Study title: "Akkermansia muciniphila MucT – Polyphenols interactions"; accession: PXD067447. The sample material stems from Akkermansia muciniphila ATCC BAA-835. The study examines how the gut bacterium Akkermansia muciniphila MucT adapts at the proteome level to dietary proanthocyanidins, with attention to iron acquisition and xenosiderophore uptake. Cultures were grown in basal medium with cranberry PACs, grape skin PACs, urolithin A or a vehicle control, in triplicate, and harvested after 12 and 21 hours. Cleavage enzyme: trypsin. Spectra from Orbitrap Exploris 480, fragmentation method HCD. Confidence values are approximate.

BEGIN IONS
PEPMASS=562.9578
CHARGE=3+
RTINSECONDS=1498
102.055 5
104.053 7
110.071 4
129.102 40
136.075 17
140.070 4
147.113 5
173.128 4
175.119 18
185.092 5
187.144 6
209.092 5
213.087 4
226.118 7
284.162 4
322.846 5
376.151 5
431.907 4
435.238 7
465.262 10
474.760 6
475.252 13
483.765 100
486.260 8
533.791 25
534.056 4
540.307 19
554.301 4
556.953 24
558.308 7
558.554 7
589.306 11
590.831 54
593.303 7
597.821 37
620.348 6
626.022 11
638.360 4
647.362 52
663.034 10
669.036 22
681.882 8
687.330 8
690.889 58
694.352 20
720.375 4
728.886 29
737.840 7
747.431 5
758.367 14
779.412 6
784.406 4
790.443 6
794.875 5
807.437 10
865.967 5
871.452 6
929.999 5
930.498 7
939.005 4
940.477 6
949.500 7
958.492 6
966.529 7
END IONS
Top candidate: ETYVQHALREGIDR [very high]
Mods: none; Monoisotopic mass: 1685.8485 Da; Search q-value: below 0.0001; From protein: TatD-related deoxyribonuclease (Amuc_0822, B2UQC0); Location: 20-33; Neutral mass: 1685.852 Da; Order taken from the database: A7-D13
Explained peaks: 597.821 is y10^2, 728.886 is y12^2, 533.791 is y9^2, 556.953 is precursor-H2O^3, 175.119 is y1, 136.075 is Imm-Y, 465.262 is y8^2, 486.260 is y12^3, 779.412 is y13^2, 102.055 is a1, 376.151 is b3-H2O, 110.071 is Imm-H, 431.907 is y11^3, 720.375 is y12-NH3^2, 213.087 is b2-H2O
Likely interfering peptide: SKEGVADALSLTIPTGSGVHRR/4 at m/z 563.56, with 687.330 is b7, 758.367 is b8, 871.452 is b9, 966.529 is y9